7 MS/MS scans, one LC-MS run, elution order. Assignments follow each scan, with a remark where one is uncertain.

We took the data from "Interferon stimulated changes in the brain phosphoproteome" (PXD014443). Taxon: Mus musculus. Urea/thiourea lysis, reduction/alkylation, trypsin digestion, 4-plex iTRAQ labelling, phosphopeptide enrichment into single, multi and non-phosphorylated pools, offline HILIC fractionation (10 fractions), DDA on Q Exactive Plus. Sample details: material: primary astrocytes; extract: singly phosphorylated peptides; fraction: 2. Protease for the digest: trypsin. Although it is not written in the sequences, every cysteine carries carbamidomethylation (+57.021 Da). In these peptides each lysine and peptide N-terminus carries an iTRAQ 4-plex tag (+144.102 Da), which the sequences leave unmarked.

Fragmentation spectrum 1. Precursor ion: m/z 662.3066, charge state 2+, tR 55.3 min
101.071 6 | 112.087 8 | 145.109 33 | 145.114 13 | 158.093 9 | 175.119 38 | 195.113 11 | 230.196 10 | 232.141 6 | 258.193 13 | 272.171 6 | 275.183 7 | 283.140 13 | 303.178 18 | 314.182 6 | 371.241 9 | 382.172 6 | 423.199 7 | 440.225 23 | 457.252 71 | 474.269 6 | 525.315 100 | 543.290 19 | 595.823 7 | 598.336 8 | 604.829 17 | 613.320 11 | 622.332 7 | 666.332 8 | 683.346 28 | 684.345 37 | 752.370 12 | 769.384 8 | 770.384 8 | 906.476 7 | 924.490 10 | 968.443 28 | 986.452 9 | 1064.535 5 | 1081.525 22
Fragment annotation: 175.119 y1 +R, 303.178 y2 +Q, 457.252 y4 +PG, 683.346 y6 +PE, 258.193 b1 +I, 474.269 b3 +SE, 158.093 y1-NH3, 440.225 y4-NH3, 752.370 y7-H3PO4, 968.443 y9-H3PO4, 543.290 b4-H3PO4, 769.384 b6-H3PO4, 230.196 a1, 613.320 p-H3PO4^2, 283.140 PGQ internal, 101.071 imm(Q), 112.087 imm(R-NH3), 145.109 tag ion
Ranked matches:
  ISES[Phospho]PEPGQR	0.99
Molecular formula: C49[13C]3H87N15[15N]O22P | Precursor error: -0.2 ppm | Organism: Mus musculus

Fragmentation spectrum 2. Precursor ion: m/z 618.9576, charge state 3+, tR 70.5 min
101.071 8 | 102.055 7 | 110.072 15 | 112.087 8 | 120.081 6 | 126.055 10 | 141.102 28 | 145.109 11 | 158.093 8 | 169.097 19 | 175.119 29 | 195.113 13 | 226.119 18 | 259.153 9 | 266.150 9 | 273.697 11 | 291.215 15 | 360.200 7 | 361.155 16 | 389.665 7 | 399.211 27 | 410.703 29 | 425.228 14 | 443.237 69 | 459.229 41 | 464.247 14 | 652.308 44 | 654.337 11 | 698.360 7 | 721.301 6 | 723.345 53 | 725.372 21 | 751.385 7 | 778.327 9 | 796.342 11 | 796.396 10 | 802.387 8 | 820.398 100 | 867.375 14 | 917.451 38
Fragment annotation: 175.119 y1 +R, 464.247 y4 +TST, 652.308 y6 +GM, 723.345 y7 +A, 820.398 y8 +P, 410.703 y8^2, 917.451 y9 +P, 459.229 y9^2, 259.153 b1 +N, 360.200 b2 +T, 796.342 b6, 867.375 b7 +A, 158.093 y1-NH3, 802.387 y8-H2O, 443.237 b3-H3PO4, 721.301 b5-H2O, 698.360 b6-H3PO4, 778.327 b6-H2O, 141.102 AP-CO internal, 169.097 AP internal, 195.113 PP internal, 226.119 PAG internal, 266.150 APP internal, 361.155 AGMT internal, 112.087 imm(R-NH3), 145.109 tag ion
Ranked matches:
  NTT[Phospho]PTGAAPPAGMTSTR	0.98
Molecular formula: C70[13C]3H124N22[15N]O29PS | Precursor error: +2.4 ppm | Organism: Mus musculus

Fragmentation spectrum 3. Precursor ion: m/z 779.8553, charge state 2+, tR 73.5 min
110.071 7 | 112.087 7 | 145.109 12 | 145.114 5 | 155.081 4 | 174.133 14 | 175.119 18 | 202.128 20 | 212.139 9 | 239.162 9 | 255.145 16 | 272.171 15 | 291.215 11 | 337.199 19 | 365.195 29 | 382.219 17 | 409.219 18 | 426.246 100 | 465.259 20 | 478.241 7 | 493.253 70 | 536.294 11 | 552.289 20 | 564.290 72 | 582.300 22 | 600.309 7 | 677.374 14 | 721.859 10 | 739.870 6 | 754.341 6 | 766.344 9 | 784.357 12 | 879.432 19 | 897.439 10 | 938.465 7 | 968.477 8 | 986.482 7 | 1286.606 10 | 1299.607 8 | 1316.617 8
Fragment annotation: 175.119 y1 +R, 272.171 y2 +P, 426.246 y4 +PG, 365.195 b2 +GY, 493.253 b3 +Q, 564.290 b4 +A, 677.374 b5 +L, 879.432 b7 +SD, 255.145 y2-NH3, 409.219 y4-NH3, 582.300 y6-H3PO4, 784.357 y8-H3PO4, 897.439 y9-H3PO4, 968.477 y10-H3PO4, 1286.606 b12-H3PO4, 174.133 a1, 337.199 a2, 465.259 a3, 536.294 a4, 155.081 PG internal, 112.087 imm(R-NH3), 145.109 tag ion
Ranked matches:
  GYQALSDSS[Phospho]PGPR	0.90
  GYQALSDS[Phospho]SPGPR	0.10
Molecular formula: C60[13C]3H100N18[15N]O25P | Precursor error: +0.9 ppm | Organism: Mus musculus

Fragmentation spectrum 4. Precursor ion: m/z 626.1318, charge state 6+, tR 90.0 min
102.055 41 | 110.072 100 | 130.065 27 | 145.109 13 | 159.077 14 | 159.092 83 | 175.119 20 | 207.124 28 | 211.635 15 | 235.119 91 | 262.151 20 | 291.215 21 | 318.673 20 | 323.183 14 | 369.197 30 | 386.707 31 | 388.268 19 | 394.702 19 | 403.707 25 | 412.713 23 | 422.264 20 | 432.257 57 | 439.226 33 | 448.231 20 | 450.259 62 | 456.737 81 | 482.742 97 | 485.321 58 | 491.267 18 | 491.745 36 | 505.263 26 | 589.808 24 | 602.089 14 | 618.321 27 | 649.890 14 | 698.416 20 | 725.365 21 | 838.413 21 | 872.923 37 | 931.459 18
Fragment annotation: 175.119 y1 +R, 262.151 y2 +S, 432.257 y4 +GL, 618.321 y6 +GE, 931.459 y10, 725.365 y13^2 +MKD, 450.259 b3 +APH, 318.673 b4^2 +W, 369.197 b5^2 +T, 412.713 b6^2 +S, 448.231 b7^2 +A, 491.745 b8^2 +S, 838.413 b15^2, 872.923 y16-H3PO4^2, 403.707 b6-H2O^2, 439.226 b7-H2O^2, 482.742 b8-H2O^2, 589.808 b10-H2O^2, 422.264 a3, 159.077 SA internal, 207.124 PH-CO internal, 235.119 PH internal, 102.055 imm(E), 110.072 imm(H), 159.092 imm(W), 145.109 tag ion
Ranked matches:
  APHWTSASLTEAAAHPHS[Phospho]PEMKDQGGAGEGLSR	0.40
  APHWTSAS[Phospho]LTEAAAHPHSPEMKDQGGAGEGLSR	0.25
  APHWTS[Phospho]ASLTEAAAHPHSPEMKDQGGAGEGLSR	0.15
  APHWTSASLT[Phospho]EAAAHPHSPEMKDQGGAGEGLSR	0.05
Organism: Mus musculus

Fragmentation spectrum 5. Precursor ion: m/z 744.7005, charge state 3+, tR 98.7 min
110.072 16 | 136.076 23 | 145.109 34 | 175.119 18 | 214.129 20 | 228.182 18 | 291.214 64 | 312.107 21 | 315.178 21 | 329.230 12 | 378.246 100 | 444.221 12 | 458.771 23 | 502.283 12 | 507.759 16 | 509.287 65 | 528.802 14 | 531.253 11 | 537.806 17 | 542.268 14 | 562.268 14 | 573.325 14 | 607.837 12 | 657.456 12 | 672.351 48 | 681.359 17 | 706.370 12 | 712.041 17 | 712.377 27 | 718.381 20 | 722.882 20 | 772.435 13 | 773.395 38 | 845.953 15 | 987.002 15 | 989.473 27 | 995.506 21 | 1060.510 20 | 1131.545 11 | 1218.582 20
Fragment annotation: 291.214 y1 +K, 378.246 y2 +S, 509.287 y3 +M, 672.351 y4 +Y, 773.395 y5 +T, 989.473 y7 +SE, 1060.510 y8 +A, 1131.545 y9 +A, 1218.582 y10 +S, 845.953 y13^2 +SIK, 312.107 b1 +S[Phospho], 507.759 b6^2, 315.178 b2-H3PO4, 444.221 b3-H3PO4, 531.253 b4-H3PO4, 458.771 b6-H3PO4^2, 502.283 b7-H3PO4^2, 542.268 b7-H2O^2, 537.806 b8-H3PO4^2, 573.325 b9-H3PO4^2, 681.359 b11-H3PO4^2, 712.041 p-H3PO4^3, 136.076 imm(Y), 145.109 tag ion, 712.377 p-H3PO4^3 13C
Ranked matches:
  S[Phospho]TESIKSAASETYMSK	0.98
Molecular formula: C83[13C]9H155N21[15N]3O35PS | Precursor error: +1.7 ppm | Organism: Mus musculus

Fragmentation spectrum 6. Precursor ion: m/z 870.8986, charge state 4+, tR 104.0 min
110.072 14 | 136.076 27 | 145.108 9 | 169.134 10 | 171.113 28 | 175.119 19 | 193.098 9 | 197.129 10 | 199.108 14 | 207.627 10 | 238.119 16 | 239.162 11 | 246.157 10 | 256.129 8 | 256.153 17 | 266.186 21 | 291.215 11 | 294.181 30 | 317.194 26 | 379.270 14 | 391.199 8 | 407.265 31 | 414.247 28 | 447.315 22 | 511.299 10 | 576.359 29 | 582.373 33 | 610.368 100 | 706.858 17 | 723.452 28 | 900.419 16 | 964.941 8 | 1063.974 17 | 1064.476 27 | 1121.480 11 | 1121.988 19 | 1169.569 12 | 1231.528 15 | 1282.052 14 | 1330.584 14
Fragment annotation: 175.119 y1 +R, 447.315 y2 +K, 576.359 y3 +E, 1169.569 y8, 706.858 y10^2 +SR, 900.419 y13^2 +EEE, 964.941 y14^2 +E, 246.157 b1 +T, 317.194 b2 +A, 414.247 b3 +P, 511.299 b4 +P, 610.368 b5 +V, 723.452 b6 +L, 1063.974 y16-H3PO4^2, 1121.480 y17-H3PO4^2, 1231.528 y19-H3PO4^2, 1282.052 y20-H3PO4^2, 1330.584 y21-H3PO4^2, 582.373 a5, 169.134 PV-CO internal, 171.113 PT-CO internal, 197.129 PV internal, 199.108 PT internal, 238.119 PTG-H2O internal, 256.129 PTG internal, 294.181 PPV internal, 407.265 PPVL internal, 136.076 imm(Y), 145.108 tag ion, 1064.476 y16-H3PO4^2 13C, 1121.988 y17-H3PO4^2 13C
Ranked matches:
  TAPPVLPTGYDS[Phospho]EEEEESRPMSYDEKR	0.98
Molecular formula: C140[13C]6H227N36[15N]2O56PS | Precursor error: -0.9 ppm | Organism: Mus musculus

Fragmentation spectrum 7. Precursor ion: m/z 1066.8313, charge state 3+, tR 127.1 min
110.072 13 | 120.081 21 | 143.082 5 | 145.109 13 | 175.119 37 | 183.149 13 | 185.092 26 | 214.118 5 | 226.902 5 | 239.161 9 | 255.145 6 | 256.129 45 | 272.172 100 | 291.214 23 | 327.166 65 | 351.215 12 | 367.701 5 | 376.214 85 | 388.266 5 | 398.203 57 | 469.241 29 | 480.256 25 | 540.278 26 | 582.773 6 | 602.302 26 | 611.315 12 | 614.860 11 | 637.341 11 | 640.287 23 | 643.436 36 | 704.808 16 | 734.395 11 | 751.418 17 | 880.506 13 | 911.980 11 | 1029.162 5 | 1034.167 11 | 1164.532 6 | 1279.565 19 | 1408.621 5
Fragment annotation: 175.119 y1 +R, 272.172 y2 +P, 751.418 y6, 376.214 y6^2, 602.302 b4, 1164.532 b9, 582.773 b9^2, 1279.565 b10 +D, 640.287 b10^2, 1408.621 b11 +E, 704.808 b11^2, 255.145 y2-NH3, 637.341 y5-NH3, 734.395 y6-NH3, 367.701 y6-NH3^2, 614.860 y11-H3PO4^2, 1034.167 p-H3PO4^3, 351.215 PPR internal, 480.256 PPRE internal, 120.081 imm(F), 145.109 tag ion
Ranked matches:
  GREDVSNFDDEFTSEAPILT[Phospho]PPREPR	0.85
Molecular formula: C132[13C]3H209N37[15N]O50P | Precursor error: -2.1 ppm | Organism: Mus musculus